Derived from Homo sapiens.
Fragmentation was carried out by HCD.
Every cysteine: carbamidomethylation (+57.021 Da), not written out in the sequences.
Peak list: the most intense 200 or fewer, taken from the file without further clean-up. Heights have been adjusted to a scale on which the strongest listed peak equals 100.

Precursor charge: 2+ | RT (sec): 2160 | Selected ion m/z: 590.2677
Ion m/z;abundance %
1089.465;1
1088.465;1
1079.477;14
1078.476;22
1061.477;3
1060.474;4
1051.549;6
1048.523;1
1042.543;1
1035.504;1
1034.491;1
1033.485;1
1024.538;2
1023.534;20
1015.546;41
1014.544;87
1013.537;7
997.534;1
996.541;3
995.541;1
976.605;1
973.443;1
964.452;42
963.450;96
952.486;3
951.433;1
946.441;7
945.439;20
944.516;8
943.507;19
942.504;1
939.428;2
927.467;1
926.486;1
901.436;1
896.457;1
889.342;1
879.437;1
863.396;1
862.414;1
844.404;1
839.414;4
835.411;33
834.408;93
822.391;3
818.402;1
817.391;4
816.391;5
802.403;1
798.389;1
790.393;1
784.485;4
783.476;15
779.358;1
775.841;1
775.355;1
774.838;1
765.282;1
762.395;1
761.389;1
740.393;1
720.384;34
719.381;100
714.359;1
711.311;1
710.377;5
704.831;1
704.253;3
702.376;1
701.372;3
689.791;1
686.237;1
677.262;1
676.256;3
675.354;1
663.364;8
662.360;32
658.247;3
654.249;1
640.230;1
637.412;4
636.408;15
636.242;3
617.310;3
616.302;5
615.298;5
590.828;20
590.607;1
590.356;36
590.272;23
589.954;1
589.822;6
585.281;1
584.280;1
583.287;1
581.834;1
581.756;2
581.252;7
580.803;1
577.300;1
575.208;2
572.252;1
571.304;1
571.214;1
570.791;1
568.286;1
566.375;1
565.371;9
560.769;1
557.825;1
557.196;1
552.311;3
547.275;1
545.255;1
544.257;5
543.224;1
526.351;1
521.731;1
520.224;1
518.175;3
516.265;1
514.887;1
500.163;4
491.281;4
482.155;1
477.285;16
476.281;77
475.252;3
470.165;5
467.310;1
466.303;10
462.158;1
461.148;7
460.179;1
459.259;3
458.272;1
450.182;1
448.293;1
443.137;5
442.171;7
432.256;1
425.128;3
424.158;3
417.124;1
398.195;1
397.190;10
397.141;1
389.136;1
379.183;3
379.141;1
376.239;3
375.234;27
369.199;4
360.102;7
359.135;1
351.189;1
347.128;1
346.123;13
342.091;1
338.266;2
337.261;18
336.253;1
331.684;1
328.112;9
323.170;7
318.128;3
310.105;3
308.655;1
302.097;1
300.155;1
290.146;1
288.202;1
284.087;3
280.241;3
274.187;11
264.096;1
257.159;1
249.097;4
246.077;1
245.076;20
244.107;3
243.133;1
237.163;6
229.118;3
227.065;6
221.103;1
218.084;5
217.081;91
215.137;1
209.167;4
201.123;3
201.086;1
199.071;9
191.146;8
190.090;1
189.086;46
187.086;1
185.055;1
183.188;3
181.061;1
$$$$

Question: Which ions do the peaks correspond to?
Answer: y2 274.187, y3 375.234, y4 476.281, y5 662.360, y5 2+ 331.684, y6 719.381, y7 834.408, y8 963.450, y9 1078.476, b2 217.081, b3 346.123, b4 461.148, b5 518.175, b6 704.253, y2-NH3 257.159, y4-H2O 458.272, y4-NH3 459.259, y5-NH3 2+ 323.170, y6-H2O 701.372, y6-H2O 2+ 351.189, y7-H2O 816.391, y8-H2O 945.439, y9-H2O 1060.474, b2-H2O 199.071, b3-H2O 328.112, b4-H2O 443.137, b5-H2O 500.163, b6-H2O 686.237, a2 189.086, a3 318.128, a6 676.256, int TV 201.123, int DE-H2O 227.065, int GW 244.107, int DE 245.076, int EDG-H2O 284.087, int EDG 302.097, int DED-H2O 342.091, int DGW 359.135, int DED 360.102, int DEDG 417.124, int DGWT 460.179, a2 isotope 190.090, b2 isotope 218.084, int DE isotope 246.077, b3 isotope 347.128, y3 isotope 376.239, y4 isotope 477.285, y5 isotope 663.364, a6 isotope 677.262, y6-H2O isotope 702.376, y6 isotope 720.384, y7-H2O isotope 817.391, y7 isotope 835.411, y8-H2O isotope 946.441, y8 isotope 964.452, y9-H2O isotope 1061.477, y9 isotope 1079.477

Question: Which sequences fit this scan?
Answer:
  TDEDGWTTVR (99%)